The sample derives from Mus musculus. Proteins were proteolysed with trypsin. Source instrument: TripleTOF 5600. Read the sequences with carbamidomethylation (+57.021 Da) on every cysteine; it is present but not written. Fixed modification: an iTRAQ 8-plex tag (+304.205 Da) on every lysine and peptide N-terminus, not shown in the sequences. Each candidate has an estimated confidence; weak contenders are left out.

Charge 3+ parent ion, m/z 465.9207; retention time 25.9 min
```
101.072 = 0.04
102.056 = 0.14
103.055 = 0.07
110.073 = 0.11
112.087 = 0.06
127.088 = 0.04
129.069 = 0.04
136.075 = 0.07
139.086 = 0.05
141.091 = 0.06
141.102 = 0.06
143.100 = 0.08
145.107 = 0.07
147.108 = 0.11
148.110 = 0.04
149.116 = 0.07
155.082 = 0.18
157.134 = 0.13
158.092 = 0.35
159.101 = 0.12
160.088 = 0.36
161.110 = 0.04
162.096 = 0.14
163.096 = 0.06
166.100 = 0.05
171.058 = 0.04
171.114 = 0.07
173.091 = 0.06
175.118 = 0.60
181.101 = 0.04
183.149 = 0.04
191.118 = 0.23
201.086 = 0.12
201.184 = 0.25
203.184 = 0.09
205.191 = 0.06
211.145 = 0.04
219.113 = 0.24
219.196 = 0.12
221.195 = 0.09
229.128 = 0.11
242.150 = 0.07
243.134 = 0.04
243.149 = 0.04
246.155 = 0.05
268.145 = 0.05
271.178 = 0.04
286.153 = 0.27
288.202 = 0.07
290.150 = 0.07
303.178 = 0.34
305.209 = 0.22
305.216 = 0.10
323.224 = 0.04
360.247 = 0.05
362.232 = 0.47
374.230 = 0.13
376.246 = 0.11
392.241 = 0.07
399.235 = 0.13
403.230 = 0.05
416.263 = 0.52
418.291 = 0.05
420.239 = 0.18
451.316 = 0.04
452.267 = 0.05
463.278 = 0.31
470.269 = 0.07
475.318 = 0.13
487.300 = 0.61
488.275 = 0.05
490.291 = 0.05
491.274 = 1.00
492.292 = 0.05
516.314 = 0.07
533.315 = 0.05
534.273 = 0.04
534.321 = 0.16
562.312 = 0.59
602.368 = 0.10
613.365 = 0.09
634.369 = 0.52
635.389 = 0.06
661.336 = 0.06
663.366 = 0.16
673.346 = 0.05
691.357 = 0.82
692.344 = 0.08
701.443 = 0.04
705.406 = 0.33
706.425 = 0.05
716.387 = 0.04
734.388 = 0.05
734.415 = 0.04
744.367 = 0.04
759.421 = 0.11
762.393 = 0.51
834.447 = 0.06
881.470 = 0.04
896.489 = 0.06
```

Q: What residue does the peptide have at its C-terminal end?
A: Arginine (R)

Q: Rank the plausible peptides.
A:
* GEAEAFAIGAR | firm, 99%

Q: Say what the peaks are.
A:
m/z 175.118: y1
m/z 246.155: y2
m/z 303.178: y3
m/z 416.263: y4
m/z 487.300: y5
m/z 634.369: y6
m/z 705.406: y7
m/z 834.447: y8
m/z 362.232: b1
m/z 491.274: b2
m/z 562.312: b3
m/z 691.357: b4
m/z 762.393: b5
m/z 158.092: y1-NH3
m/z 229.128: y2-NH3
m/z 286.153: y3-NH3
m/z 399.235: y4-NH3
m/z 470.269: y5-NH3
m/z 673.346: b4-H2O
m/z 463.278: a2
m/z 534.321: a3
m/z 663.366: a4
m/z 171.114: int(IG)
m/z 173.091: int(EA-CO)
m/z 191.118: int(AF-CO)
m/z 201.086: int(EA)
m/z 219.113: int(AF)
m/z 242.150: int(AIG)
m/z 290.150: int(AFA)
m/z 102.056: immonium E
m/z 112.087: immonium R-NH3

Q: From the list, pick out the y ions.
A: y1, y2, y3, y4, y5, y6, y7 and y8.